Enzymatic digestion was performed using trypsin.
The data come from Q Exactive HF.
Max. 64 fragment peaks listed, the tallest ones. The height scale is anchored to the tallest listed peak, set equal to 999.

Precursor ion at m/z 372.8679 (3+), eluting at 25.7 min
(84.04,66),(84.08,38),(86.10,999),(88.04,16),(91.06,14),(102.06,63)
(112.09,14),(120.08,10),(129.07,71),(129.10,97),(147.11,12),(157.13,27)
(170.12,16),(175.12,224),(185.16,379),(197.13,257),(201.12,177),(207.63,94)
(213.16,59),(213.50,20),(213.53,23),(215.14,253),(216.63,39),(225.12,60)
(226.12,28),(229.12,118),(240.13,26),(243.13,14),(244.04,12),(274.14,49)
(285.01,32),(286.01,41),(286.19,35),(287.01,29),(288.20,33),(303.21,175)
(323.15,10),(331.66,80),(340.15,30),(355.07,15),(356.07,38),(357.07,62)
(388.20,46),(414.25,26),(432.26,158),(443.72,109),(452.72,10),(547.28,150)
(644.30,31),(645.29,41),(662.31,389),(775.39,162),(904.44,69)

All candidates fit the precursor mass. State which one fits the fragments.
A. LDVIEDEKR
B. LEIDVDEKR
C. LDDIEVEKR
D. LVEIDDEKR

The answer is D, LVEIDDEKR.

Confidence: confident, 99%
Assigned peaks: 84.04 immonium E-H2O, 84.08 immonium K-NH3, 86.10 immonium L/I, 88.04 immonium D, 102.06 immonium E, 112.09 immonium R-NH3, 175.12 y1+, 185.16 a2+, 201.12 internal-VE-CO, 207.63 y3-H2O++, 213.16 b2+, 215.14 internal-EI-CO, 216.63 y3++, 225.12 internal-EI-H2O, 229.12 internal-VE, 243.13 internal-EI, 274.14 y4++, 286.19 y2-NH3+, 303.21 y2+, 323.15 y5-NH3++, 331.66 y5++, 388.20 y6++, 414.25 y3-H2O+, 432.26 y3+, 443.72 y7-H2O++, 452.72 y7++, 547.28 y4+, 644.30 y5-H2O+, 645.29 y5-NH3+, 662.31 y5+, 775.39 y6+, 904.44 y7+